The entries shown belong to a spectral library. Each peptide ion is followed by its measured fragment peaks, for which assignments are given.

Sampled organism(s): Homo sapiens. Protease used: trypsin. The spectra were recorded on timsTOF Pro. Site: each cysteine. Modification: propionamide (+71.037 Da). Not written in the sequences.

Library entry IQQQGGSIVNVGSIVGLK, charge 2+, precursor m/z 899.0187
242.151 = 0.19 (b2)
317.223 = 0.34 (y3)
370.207 = 0.42 (b3)
378.203 = 0.37
385.180 = 0.17
424.188 = 0.18
486.235 = 1.00
496.146 = 0.18
498.272 = 0.32 (b4)
504.246 = 0.45
504.264 = 0.25
514.232 = 0.24
531.307 = 0.19
532.214 = 0.19
555.286 = 0.17 (b5)
578.519 = 0.19
592.804 = 0.32
599.320 = 0.32
622.270 = 0.20
673.426 = 0.78 (y7)
693.349 = 0.20
699.349 = 0.23 (b7)
756.405 = 0.20
768.331 = 0.31
769.431 = 0.19 (y16-H2O^2+)
769.949 = 0.18
770.440 = 0.37
772.498 = 0.21 (y8)
776.412 = 0.49
778.953 = 0.36
881.495 = 0.19
886.537 = 0.26 (y9)
890.401 = 0.79
890.908 = 1.00
905.460 = 0.32
985.604 = 0.75 (y10)
1184.584 = 0.62
1185.572 = 0.23
1299.755 = 0.18 (y14)
1300.763 = 0.58
Confidence in the match: 0.99